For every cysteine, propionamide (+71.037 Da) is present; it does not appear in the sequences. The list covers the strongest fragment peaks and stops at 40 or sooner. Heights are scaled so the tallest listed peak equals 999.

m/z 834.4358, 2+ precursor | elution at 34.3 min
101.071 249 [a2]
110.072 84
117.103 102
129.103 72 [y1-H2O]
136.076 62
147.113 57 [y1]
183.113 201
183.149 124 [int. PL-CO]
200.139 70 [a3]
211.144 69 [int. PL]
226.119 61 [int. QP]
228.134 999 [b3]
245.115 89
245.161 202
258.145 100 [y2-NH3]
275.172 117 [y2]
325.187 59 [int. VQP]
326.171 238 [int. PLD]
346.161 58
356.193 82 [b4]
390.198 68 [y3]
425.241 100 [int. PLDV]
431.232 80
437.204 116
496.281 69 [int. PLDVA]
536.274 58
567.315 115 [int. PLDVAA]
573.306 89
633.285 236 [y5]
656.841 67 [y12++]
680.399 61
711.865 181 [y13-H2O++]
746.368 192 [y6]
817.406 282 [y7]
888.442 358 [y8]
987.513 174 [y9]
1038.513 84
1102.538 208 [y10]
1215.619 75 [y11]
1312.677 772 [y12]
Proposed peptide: GAVQPLDVAALNEDQK
Posterior probability: 0.99
Modifications: none | Chemical formula: C71H118N20O26 | Explained intensity: 80% | Cleavages seen: 12 of 15 | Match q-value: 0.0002 | Order not fixed by the main ion series: G1-V3, N12-E13

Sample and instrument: The proteins had been digested by trypsin. The instrument was Q Exactive.